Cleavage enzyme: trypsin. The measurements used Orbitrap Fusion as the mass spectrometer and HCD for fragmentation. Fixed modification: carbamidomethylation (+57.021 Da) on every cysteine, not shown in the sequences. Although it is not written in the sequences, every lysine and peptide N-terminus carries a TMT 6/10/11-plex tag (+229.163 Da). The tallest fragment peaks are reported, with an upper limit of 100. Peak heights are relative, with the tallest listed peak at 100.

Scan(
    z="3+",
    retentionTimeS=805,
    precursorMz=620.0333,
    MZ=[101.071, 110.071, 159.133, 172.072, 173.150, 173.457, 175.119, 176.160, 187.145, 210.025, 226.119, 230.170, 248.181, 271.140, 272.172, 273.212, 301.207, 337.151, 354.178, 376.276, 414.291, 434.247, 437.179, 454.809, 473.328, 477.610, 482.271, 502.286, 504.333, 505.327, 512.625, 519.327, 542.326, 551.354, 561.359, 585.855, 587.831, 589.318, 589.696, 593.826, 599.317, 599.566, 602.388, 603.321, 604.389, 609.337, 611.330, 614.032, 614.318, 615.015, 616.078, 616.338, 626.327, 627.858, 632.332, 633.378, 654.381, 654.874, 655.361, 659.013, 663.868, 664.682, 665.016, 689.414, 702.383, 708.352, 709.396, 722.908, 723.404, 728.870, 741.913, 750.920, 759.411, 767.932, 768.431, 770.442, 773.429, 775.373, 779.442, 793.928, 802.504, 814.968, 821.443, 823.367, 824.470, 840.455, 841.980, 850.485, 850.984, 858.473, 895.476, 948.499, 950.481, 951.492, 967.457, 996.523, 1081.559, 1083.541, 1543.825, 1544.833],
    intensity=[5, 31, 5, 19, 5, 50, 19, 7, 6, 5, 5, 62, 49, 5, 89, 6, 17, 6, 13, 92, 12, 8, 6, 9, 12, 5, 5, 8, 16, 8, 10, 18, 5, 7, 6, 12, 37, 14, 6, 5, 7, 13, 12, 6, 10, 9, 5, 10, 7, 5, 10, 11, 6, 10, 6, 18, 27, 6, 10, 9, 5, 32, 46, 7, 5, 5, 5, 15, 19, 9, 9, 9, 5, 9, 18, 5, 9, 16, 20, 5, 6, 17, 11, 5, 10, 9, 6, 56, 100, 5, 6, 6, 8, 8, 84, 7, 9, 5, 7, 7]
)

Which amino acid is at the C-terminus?
K = lysine.

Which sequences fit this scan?
#1 AIHKEGCVEK | 0.99

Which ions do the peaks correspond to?
376.276: y1 +K
505.327: y2 +E
604.389: y3 +V
821.443: y5 +GC
950.481: y6 +E
654.381: y7^2+ +K
722.908: y8^2+ +H
482.271: y8^3+
779.442: y9^2+ +I
301.207: b1 +A
414.291: b2 +I
551.354: b3 +H
454.809: b4^2+ +K
519.327: b5^2+ +E
627.858: b7^2+ +GC
741.913: b9^2+ +VE
770.442: y9-H2O^2+
273.212: a1
614.032: precursor-H2O^3+
110.071: imm H
230.170: whole tag
723.404: y8^2+ isotope
951.492: y6 isotope